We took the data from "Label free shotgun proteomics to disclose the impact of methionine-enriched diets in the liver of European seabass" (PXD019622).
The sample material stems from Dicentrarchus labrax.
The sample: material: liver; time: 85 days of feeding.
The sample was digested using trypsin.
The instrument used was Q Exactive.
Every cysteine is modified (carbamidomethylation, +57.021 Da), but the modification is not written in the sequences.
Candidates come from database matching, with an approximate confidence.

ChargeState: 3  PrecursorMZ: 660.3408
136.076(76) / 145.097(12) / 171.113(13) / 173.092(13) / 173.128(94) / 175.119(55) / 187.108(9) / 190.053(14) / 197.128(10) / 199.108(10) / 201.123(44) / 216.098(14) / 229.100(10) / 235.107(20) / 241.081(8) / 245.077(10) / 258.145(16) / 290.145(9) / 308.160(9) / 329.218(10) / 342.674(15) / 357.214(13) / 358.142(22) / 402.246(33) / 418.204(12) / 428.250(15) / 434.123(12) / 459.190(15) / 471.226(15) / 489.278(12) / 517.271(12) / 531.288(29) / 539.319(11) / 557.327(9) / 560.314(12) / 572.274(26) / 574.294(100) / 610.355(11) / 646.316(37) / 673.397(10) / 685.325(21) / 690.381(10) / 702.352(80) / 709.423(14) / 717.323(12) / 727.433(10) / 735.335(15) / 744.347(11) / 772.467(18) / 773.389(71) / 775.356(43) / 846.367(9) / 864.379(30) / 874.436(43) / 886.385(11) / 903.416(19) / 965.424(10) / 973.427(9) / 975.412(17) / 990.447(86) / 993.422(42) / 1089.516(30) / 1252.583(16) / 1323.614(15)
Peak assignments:
175.119: y1 +R
290.145: y2 +D
418.204: y3 +Q
531.288: y4 +L
646.316: y5 +D
775.356: y6 +E
903.416: y7 +Q
990.447: y8 +S
1089.516: y9 +V
1252.583: y10 +Y
1323.614: y11 +A
201.123: b2 +TV
557.327: b6
727.433: b8 +VA
886.385: y7-NH3
973.427: y8-NH3
539.319: b6-H2O
709.423: b8-H2O
173.128: a2
171.113: internal GL
187.108: internal VS
216.098: internal SQ
235.107: internal AY
245.077: internal ED
258.145: internal SGL
357.214: internal VSGL
136.076: immonium Y
Leading candidate: TVVSGLVAYVSQEDLQDR (confidence 99%)
Calculated monoisotopic mass: 1978.0007 Da
Error: -0.1 ppm
Explained intensity: 48%
Cleavages seen: 13 of 17
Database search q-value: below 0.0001
Taxon: Dicentrarchus labrax
Order not shown by the fragments: T1-V2, V3-L6